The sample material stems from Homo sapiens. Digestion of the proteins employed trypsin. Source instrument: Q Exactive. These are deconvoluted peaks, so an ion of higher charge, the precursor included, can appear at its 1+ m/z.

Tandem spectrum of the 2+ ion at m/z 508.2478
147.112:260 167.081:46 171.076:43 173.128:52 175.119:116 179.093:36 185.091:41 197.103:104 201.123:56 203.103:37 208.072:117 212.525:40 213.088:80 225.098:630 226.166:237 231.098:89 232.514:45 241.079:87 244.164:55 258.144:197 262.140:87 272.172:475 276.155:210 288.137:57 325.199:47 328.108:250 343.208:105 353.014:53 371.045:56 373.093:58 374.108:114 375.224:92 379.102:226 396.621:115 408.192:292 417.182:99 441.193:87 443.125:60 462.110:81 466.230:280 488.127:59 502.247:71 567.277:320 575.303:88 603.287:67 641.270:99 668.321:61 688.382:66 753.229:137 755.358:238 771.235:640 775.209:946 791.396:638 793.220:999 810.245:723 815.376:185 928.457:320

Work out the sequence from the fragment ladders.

The precursor m/z of 508.2478 at charge 2+ translates to a neutral mass of 1014.481 Da.

Reading from the C-terminal end, the y series starts at water plus a proton (19.018):
y1 147.112: +128.094 = K
y2 276.155: +129.043 = E
y3 375.224: +99.069 = V
y5 575.303: +200.079 = a gap (could be A + E, or C + P, in either order)
y6 688.382: +113.079 = L/I
y7 791.396: +103.014 = C
y8 928.457: +137.061 = H
What remains between the final y ion and the whole peptide (MH+)? 87.03 = S

b ions read from the N-terminal end; the starting point is a proton (1.007):
b2 225.098: +224.091 = a gap (could be H + S, in either order)
b3 328.108: +103.010 = C
b4 441.193: +113.085 = L/I
b6 641.270: +200.077 = a gap (could be A + E, or C + P, in either order)
Last b ion to whole peptide (MH+, less water): 356.21 = a gap, not read here

What the steps support is SHCL[200.077 Da]VEK; they leave the rest open. I and L are not distinguished.

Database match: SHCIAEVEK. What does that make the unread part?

AE accounts for the 200.077 gap (calc. 200.080).
Calculated mass 1014.480 Da; observed 1014.481 Da.

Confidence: almost certain
Peaks accounted for:
mz,ion
147.11,y1+
197.10,a2+
225.10,b2+
258.14,y2-H2O+
276.16,y2+
288.14,int. CIA
328.11,b3+
375.22,y3+
417.18,int. CIAE
441.19,b4+
575.30,y5+
641.27,b6+
688.38,y6+
791.40,y7+
928.46,y8+